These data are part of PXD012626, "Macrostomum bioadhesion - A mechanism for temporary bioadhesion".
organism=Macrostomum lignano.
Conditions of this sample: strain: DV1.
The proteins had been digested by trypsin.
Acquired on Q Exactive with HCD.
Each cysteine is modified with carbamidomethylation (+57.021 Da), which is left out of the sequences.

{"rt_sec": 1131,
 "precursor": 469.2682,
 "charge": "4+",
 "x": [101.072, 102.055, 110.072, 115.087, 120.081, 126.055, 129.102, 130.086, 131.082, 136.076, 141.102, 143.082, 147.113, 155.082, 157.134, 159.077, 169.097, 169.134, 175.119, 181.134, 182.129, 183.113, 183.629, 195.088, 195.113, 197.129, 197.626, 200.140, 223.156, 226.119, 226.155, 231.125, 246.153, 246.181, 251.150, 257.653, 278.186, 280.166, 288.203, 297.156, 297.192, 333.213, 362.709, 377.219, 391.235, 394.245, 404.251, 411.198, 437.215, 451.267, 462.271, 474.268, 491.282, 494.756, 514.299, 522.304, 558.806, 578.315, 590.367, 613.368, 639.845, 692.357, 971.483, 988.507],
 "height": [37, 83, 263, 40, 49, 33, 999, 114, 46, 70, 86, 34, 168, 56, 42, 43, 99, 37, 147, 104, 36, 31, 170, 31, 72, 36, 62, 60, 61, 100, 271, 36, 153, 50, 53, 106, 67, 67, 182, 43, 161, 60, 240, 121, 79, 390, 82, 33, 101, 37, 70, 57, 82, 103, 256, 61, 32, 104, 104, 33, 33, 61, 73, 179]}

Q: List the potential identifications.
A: KAPPPVAPKPGAANSSASVK
Chance of being right: 99%

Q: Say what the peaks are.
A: y(1) = 147.113, y(2) = 246.181, y(3) = 333.213, y(4) = 404.251, y(5) = 491.282, y(6) = 578.315, y(7) = 692.357, y(11) = 988.507, y(11) 2+ = 494.756, y(12) 2+ = 558.806, b(2) = 200.140, b(3) = 297.192, b(4) = 394.245, b(4) 2+ = 197.626, b(5) 2+ = 246.153, b(6) = 590.367, y(1)-H2O = 129.102, y(1)-NH3 = 130.086, y(11)-NH3 = 971.483, b(2)-H2O = 182.129, b(2)-NH3 = 183.113, b(3)-NH3 = 280.166, b(4)-NH3 = 377.219, b(5)-NH3 = 474.268, PGA internal = 226.119, PGAA internal = 297.156, PPPV internal = 391.235, PGAAN internal = 411.198, PKPGA internal = 451.267, PPPVA internal = 462.271, PKPGAA internal = 522.304

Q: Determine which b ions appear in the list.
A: b2, b3, b4, b5 and b6.

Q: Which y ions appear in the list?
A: y1, y2, y3, y4, y5, y6, y7, y11 and y12.

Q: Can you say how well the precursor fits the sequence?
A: The theoretical m/z is 469.2678, which gives an error of +0.8 ppm.

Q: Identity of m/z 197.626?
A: m/z 197.626 represents b(4) 2+, namely the first 4 residues (KAPP), charge 2+.